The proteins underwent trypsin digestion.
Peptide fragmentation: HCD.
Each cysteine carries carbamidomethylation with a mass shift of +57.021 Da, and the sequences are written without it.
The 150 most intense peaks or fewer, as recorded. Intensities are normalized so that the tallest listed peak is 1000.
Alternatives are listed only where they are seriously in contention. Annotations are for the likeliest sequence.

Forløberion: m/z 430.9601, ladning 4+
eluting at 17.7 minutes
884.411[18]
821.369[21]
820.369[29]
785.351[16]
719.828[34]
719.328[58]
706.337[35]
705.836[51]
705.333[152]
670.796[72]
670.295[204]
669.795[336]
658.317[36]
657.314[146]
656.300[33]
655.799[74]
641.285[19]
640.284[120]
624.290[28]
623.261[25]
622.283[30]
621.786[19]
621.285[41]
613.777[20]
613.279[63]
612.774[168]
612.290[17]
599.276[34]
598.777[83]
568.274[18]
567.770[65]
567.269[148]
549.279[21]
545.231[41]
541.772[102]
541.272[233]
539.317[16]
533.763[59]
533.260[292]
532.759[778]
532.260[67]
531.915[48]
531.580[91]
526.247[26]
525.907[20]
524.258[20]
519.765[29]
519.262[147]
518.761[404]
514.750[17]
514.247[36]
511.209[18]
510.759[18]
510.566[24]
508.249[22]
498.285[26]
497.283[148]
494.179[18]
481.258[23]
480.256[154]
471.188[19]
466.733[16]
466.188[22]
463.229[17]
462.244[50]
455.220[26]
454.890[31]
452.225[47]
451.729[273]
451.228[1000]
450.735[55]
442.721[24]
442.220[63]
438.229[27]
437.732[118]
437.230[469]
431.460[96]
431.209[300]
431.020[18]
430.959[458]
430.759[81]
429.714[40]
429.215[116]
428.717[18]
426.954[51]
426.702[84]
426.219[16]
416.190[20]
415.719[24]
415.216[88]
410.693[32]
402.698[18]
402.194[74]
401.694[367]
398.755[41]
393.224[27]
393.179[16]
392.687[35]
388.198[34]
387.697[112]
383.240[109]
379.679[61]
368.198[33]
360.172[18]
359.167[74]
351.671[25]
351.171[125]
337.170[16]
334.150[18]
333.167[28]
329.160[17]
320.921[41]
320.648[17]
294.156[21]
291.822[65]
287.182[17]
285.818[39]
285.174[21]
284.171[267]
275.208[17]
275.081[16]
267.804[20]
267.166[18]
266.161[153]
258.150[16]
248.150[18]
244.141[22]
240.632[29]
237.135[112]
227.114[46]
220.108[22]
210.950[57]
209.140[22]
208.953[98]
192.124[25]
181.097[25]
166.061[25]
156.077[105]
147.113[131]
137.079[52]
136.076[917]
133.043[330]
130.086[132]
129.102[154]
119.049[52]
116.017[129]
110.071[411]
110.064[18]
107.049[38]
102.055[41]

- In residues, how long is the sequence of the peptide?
  It contains 14 residues.

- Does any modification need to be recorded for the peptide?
  No, none.

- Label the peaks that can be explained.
  - imm(E), 102.055
- imm(H), 110.071
- y1-H2O, 129.102
- y1-NH3, 130.086
- imm(C(cam)), 133.043
- imm(Y), 136.076
- imm(Y) M+1, 137.079
- y1, 147.113
- y3 2+, 192.124
- int(VH-CO), 209.140
- b2-NH3, 227.114
- int(VH), 237.135
- y4-NH3 2+, 240.632
- b2, 244.141
- y2-H2O, 266.161
- y2-H2O M+1, 267.166
- int(CN), 275.081
- y2, 284.171
- y2 M+1, 285.174
- y5-NH3 2+, 320.648
- y5 2+, 329.160
- b6 2+, 351.171
- b6 2+ M+1, 351.671
- b3, 359.167
- b3 M+1, 360.172
- y3, 383.240
- b7-H2O 2+, 392.687
- b7-NH3 2+, 393.179
- b7 2+, 401.694
- b7 2+ M+1, 402.194
- b7 2+ M+2, 402.698
- y6 2+, 410.693
- b4, 416.190
- parent-NH3 4+, 426.702
- parent-NH3 4+ M+1, 426.954
- parent 4+, 430.959
- parent 4+ M+1, 431.209
- parent 4+ M+2, 431.460
- b8-H2O 2+, 442.220
- b8-H2O 2+ M+1, 442.721
- b8 2+, 451.228
- b8 2+ M+1, 451.729
- y11 3+, 454.890
- y11 3+ M+1, 455.220
- y4-NH3, 480.256
- y4-NH3 M+1, 481.258
- y4, 497.283
- y4 M+1, 498.285
- int(CNVH), 511.209
- b9 2+, 532.759
- b9 2+ M+1, 533.260
- b9 2+ M+2, 533.763
- b5, 545.231
- b10 2+, 612.774
- b10 2+ M+1, 613.279
- b10 2+ M+2, 613.777
- y5-NH3, 640.284
- y5-NH3 M+1, 641.285
- y5, 657.314
- y5 M+1, 658.317
- b11 2+, 669.795
- b11 2+ M+1, 670.295
- b11 2+ M+2, 670.796
- b12 2+, 719.328
- b12 2+ M+1, 719.828
- b7-NH3, 785.351
- y6, 820.369
- y6 M+1, 821.369

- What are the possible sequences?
  - SRDGERTVYCNVHK	0.99

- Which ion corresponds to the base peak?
  The peak at m/z 451.228 is the ion b8 2+, which here means the first 8 residues (SRDGERTV), charge 2+.

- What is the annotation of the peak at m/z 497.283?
  m/z 497.283 is labelled y4, which refers to the last 4 residues (NVHK), charge 1+.

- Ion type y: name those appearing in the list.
  y1, y2, y3, y4, y5, y6 and y11.